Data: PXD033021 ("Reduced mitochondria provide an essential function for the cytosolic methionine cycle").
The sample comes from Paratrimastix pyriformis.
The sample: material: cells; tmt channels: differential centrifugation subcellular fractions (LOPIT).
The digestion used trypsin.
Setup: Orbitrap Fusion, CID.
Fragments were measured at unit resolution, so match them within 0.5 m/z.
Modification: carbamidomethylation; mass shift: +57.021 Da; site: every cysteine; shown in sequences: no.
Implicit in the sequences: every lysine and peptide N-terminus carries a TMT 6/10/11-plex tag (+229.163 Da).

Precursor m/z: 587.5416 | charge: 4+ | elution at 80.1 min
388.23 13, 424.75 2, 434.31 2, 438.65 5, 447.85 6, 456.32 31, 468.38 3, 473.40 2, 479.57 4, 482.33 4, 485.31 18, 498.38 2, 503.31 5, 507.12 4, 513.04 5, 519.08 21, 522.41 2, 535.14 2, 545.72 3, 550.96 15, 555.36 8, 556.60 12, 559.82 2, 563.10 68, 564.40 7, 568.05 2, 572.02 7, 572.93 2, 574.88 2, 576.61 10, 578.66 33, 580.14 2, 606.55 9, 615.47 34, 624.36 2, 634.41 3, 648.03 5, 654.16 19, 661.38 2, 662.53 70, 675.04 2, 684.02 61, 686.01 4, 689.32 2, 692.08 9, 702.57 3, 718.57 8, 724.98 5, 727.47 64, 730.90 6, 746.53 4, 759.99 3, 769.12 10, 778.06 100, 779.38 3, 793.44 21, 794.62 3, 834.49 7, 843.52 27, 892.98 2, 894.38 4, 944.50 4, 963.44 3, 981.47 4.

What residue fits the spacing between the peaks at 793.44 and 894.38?
A gap of 100.94 fits threonine (T), residue mass 101.05.

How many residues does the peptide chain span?
It contains 18 residues.

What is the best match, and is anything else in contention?
FGEVMTSHERPTGWDNVR
Posterior probability: 99%

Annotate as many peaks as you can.
y3 = 388.23, b2 = 434.31, y11+++ = 456.32, y4-H2O or y12+++ = 485.31, y4 = 503.31, y13+++ = 519.08, y9++ = 550.96, y10-H2O++ = 606.55, y10++ = 615.47, b15+++ = 654.16, b4 = 662.53, y11++ = 684.02, y5 = 689.32, b16+++ = 692.08, y12-H2O++ = 718.57, y12++ = 727.47, y13-H2O++ = 769.12, y13++ = 778.06, b5 = 793.44, b5 13C = 794.62, y14++ = 843.52, y15++ = 892.98, b6 = 894.38, y8 = 944.50, b7 = 981.47

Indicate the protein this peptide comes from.
dolichyl-diphosphooligosaccharide--protein glycotransferase (PAPYR_2101, A0ABQ8UQT7), residues 1508 to 1525.